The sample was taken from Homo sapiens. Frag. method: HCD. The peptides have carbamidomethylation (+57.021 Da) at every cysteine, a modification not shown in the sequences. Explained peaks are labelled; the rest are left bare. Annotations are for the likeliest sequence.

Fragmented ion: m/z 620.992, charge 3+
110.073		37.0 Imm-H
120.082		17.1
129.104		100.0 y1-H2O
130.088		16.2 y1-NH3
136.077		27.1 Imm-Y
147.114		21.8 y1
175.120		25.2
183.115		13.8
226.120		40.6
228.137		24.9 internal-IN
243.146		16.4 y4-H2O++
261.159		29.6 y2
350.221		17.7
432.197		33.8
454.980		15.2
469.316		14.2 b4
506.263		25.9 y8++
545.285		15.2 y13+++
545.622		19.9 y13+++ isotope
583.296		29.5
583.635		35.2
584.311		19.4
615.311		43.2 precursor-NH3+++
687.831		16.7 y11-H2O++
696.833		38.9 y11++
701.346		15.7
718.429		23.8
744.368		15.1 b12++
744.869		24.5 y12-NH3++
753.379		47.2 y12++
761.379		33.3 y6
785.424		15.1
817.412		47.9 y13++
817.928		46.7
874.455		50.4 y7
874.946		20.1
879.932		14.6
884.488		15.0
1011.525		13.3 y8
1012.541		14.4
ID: RAKLYSMHLEEEINK (prob. 99%)
PTMs: none | Monoisotopic mass: 1859.9564 Da | Protein: Peptide chain release factor 1-like, mitochondrial (MTRF1L, Q9UGC7) | Species: Homo sapiens | Order not shown by the fragments: R1-A2, Y5-M7